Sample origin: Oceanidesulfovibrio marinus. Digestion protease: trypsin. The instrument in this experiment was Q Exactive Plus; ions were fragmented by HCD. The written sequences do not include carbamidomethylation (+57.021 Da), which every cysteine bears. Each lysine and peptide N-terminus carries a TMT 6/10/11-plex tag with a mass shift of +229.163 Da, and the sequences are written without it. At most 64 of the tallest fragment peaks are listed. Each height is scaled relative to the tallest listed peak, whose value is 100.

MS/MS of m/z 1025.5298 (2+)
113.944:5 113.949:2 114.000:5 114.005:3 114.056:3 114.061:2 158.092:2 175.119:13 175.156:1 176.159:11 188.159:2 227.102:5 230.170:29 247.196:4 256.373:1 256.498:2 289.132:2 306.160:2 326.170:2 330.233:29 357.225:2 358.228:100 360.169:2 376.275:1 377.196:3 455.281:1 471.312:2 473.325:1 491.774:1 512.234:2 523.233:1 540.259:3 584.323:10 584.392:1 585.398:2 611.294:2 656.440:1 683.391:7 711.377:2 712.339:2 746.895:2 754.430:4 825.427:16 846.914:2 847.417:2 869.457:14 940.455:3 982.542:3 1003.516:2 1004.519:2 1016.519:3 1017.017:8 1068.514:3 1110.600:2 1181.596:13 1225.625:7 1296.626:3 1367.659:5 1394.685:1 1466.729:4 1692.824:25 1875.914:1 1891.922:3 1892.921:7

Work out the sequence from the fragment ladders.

At charge 2+, a precursor m/z of 1025.5298 gives a neutral mass of 2049.045 Da.

y-ion series, C-terminus onward, starting at 19.018 (water plus a proton):
y1 175.119: +156.101 = R
y2 306.160: +131.041 = M
y3 377.196: +71.036 = A
y4 540.259: +163.063 = Y
y5 611.294: +71.035 = A
y6 712.339: +101.045 = T
y7 825.427: +113.088 = L/I
y8 940.455: +115.028 = D
y9 1068.514: +128.059 = Q
y10 1181.596: +113.082 = L/I
y11 1296.626: +115.030 = D
y12 1367.659: +71.033 = A
y13 1466.729: +99.070 = V
y15 1692.824: +226.095 = a gap (could be E + P, in either order)
MH+ exceeds the last y ion by 357.23, corresponding to Q with the terminal +229.16

For the b series, read from the N-terminus and start from a proton (1.007):
b1 358.228: +357.221 = Q with the terminal +229.16
b2 455.281: +97.053 = P
b3 584.323: +129.042 = E
b4 683.391: +99.068 = V
b5 754.430: +71.039 = A
b6 869.457: +115.027 = D
b7 982.542: +113.085 = L/I
b8 1110.600: +128.058 = Q
b9 1225.625: +115.025 = D

The peptide matched here is QPEVADLQDLTAYAMR; its mass is calculated as 2049.040 Da. These steps cannot tell L from I.

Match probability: 99%
Peaks accounted for:
358.228 b1
330.233 a1
230.170 intact tag
1692.824 y15
825.427 y7
869.457 b6
1181.596 y10
175.119 y1
584.323 b3
1017.017 precursor-NH3^2+
1225.625 b9
683.391 b4
1367.659 y12
227.102 PE internal
754.430 b5
1466.729 y13
1296.626 y11
377.196 y3
1016.519 precursor-H2O^2+
940.455 y8
1068.514 y9
540.259 y4
982.542 b7
847.417 y15^2+ 13C
326.170 PEV internal
712.339 y6
360.169 y3-NH3
289.132 y2-NH3
611.294 y5
846.914 y15^2+
512.234 PEVAD internal
158.092 y1-NH3
1110.600 b8
306.160 y2
455.281 b2
523.233 y4-NH3